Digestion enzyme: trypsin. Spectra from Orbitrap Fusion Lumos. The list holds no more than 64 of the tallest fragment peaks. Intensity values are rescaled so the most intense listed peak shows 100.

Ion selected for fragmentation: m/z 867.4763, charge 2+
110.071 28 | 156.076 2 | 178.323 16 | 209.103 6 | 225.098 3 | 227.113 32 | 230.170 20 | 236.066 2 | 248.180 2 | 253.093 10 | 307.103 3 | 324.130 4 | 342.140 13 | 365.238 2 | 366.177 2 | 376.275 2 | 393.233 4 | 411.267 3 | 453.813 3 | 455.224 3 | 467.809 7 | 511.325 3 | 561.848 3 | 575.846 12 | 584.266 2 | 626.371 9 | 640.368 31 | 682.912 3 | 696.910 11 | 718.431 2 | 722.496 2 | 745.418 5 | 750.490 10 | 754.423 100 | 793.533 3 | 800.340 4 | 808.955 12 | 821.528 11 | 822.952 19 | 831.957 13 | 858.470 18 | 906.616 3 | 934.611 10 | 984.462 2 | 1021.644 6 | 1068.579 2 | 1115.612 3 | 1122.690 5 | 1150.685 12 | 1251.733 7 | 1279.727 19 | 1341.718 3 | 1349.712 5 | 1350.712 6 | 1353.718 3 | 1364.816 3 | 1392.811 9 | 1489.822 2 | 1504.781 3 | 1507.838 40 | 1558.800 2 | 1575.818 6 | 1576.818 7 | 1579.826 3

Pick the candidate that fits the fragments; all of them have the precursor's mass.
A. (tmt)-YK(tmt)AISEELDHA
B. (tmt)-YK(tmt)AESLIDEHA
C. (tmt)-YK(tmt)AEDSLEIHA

Candidate A, (tmt)-YK(tmt)AISEELDHA. The b and y ion matches total 22 for A, 12 for B and 9 for C.

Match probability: 0.99
Identified fragments: imm(H) (110.071), y2-H2O (209.103), DH-CO internal (225.098), y2 (227.113), cleaved tag (230.170), DH internal (253.093), y3-H2O (324.130), y3 (342.140), a1 (365.238), LDH internal (366.177), b1 (393.233), y4 (455.224), b5++ (511.325), b6++ (575.846), y5 (584.266), b7++ (640.368), b8++ (696.910), a2 (722.496), b9-H2O++ (745.418), b2 (750.490), b9++ (754.423), a3 (793.533), y7 (800.340), b3 (821.528), b10++ (822.952), prec-H2O++ (858.470), a4 (906.616), b4 (934.611), y9 (984.462), b5 (1021.644), a6 (1122.690), b6 (1150.685), a7 (1251.733), b7 (1279.727), y10 (1341.718), a8 (1364.816), b8 (1392.811), b9-H2O (1489.822), b9 (1507.838)